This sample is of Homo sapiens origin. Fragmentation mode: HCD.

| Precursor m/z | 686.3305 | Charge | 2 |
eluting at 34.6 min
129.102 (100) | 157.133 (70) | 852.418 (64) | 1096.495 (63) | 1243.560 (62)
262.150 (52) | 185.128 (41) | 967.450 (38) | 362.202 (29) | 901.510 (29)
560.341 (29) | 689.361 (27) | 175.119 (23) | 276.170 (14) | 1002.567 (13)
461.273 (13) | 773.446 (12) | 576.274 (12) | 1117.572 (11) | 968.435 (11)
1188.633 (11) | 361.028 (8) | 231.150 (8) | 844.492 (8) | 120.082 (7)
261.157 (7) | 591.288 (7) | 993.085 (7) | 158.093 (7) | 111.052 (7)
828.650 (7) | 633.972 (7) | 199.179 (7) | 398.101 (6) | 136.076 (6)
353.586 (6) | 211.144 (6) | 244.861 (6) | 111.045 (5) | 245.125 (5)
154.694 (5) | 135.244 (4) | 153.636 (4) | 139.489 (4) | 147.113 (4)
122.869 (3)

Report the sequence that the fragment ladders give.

Neutral precursor mass: 1370.646 Da, from m/z 686.3305 at charge 2+.

For the y series, read from the C-terminus and start from water plus a proton (19.018):
y1 175.119: +156.101 = R
y2 262.150: +87.031 = S
y ion 576.274: +314.124 = possibly Q + W (order not shown)
y ion 689.361: +113.087 = L/I
y ion 852.418: +163.057 = Y
y ion 967.450: +115.032 = D
y ion 1096.495: +129.045 = E
y ion 1243.560: +147.065 = F
From the last y ion to the whole peptide (MH+): 128.09 = K

Combined: KFEDYL[314.124]SR. These steps give only the mass of each gap. I and L are not distinguished.

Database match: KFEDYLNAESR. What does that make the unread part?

314.124 Da is NAE, whose residues add up to 314.123.
Peptide mass: 1370.647 Da (calculated).

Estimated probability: 99%
Fragment annotation: 120.082 [immonium F], 136.076 [immonium Y], 158.093 [y_1-NH3+], 175.119 [y_1+], 245.125 [y_2-NH3+], 262.150 [y_2+], 276.170 [b_2+], 576.274 [y_5+], 689.361 [y_6+], 852.418 [y_7+], 967.450 [y_8+], 1096.495 [y_9+], 1243.560 [y_10+]